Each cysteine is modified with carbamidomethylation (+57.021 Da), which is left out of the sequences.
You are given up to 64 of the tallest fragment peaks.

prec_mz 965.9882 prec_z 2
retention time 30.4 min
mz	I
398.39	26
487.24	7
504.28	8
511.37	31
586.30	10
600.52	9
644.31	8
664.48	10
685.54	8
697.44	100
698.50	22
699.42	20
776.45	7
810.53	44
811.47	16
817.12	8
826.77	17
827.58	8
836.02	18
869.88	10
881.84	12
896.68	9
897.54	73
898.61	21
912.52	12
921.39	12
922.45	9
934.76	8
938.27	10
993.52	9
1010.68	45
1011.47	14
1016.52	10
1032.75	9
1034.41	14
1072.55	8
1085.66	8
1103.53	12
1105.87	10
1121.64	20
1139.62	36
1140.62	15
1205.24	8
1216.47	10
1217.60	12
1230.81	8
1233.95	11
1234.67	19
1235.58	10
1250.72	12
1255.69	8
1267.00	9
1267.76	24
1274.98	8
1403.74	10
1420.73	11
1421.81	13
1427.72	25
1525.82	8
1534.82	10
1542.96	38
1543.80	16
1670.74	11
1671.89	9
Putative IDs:
1. FLQDCQELSLWINEK(+8) | very strong, 99%
Modified residues: a heavy SILAC label on K15
Molecular formula: C80[13C]6H131N19[15N]2O27S
Monoisotopic mass: 1929.9386 Da
From protein: Spectrin beta chain, non-erythrocytic 1 (Sptbn1, Q62261)
Protein positions: 1280-1294
Taxon: Mus musculus
Residues whose order the peaks leave open: F1-L2, N13-K15
Ion assignments: 398.39 = y3 | 487.24 = b4-NH3 | 504.28 = b4 | 511.37 = y4 | 664.48 = b5 | 697.44 = y5 | 698.50 = y5 iso1 | 810.53 = y6 | 811.47 = y6 iso1 | 836.02 = y13^2+ | 897.54 = y7 | 898.61 = y7 iso1 | 921.39 = b7 | 922.45 = b7 iso1 | 1010.68 = y8 | 1016.52 = b8-H2O | 1034.41 = b8 | 1103.53 = b9-H2O | 1121.64 = b9 or y9-H2O | 1139.62 = y9 | 1140.62 = y9 iso1 | 1217.60 = b10-NH3 | 1234.67 = b10 | 1235.58 = b10 iso1 | 1250.72 = y10-NH3 | 1267.76 = y10 | 1403.74 = b11-NH3 | 1420.73 = b11 | 1427.72 = y11 | 1525.82 = y12-NH3 | 1542.96 = y12 | 1543.80 = y12 iso1 | 1670.74 = y13 | 1671.89 = y13 iso1

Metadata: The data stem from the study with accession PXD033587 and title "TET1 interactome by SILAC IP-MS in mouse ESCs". Material from Mus musculus was analysed. FLAG immunoprecipitation, SDS elution, SDS-PAGE with 5-7 gel slices per lane, trypsin digestion; nano reverse-phase C18 LC, LTQ-Orbitrap Velos with CID; SILAC light versus heavy (Lys6 or Lys8/Arg10) label swap. Peptides were generated by digestion with trypsin. These are CID spectra acquired on LTQ Orbitrap Velos. Expect fragment mass errors of up to 0.5 m/z.